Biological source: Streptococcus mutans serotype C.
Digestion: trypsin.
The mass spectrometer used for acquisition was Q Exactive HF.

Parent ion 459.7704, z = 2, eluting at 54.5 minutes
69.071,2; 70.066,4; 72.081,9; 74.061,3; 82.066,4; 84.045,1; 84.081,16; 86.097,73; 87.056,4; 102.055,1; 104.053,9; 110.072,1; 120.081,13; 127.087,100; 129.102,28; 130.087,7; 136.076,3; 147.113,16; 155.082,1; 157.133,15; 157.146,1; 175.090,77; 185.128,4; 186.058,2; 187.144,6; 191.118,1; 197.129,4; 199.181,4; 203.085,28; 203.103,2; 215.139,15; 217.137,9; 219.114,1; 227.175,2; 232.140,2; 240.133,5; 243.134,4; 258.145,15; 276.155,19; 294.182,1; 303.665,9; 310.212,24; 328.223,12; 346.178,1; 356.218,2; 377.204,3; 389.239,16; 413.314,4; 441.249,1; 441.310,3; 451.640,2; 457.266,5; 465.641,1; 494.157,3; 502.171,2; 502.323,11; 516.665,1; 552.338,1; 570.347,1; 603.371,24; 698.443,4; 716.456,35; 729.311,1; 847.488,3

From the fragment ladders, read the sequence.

The neutral mass is 917.526 Da for the 2+ precursor at m/z 459.7704.

From the C-terminus, the y series, with water plus one proton (19.018) as its origin:
y1 147.113: +128.095 = K
y2 276.155: +129.042 = E
y3 389.239: +113.084 = L/I
y4 502.323: +113.084 = L/I
y5 603.371: +101.048 = T
y6 716.456: +113.085 = L/I
y7 847.488: +131.032 = M
From: last y ion; to: whole peptide (MH+); difference: 71.05 = A

AMLTLIEK is the matched peptide, and its calculated mass is 917.526 Da. The mass differences alone cannot distinguish L from I.

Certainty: confident, 99%
Assigned peaks: 74.06 is imm. T | 84.05 is imm. E-H2O | 84.08 is imm. K-NH3 | 86.10 is imm. L/I | 102.06 is imm. E | 104.05 is imm. M | 129.10 is y1-H2O | 130.09 is y1-NH3 | 147.11 is y1 | 175.09 is a2 | 187.14 is internal LT-CO | 197.13 is internal LT-H2O | 199.18 is internal LI-CO | 203.09 is b2 | 215.14 is internal LT | 227.18 is internal LI | 243.13 is internal IE | 258.15 is y2-H2O | 276.16 is y2 | 310.21 is internal LTL-H2O | 328.22 is internal LTL | 346.18 is internal MLT | 356.22 is internal LIE | 389.24 is y3 | 441.31 is internal LTLI | 457.27 is internal TLIE | 502.32 is y4 | 603.37 is y5 | 698.44 is y6-H2O | 716.46 is y6 | 847.49 is y7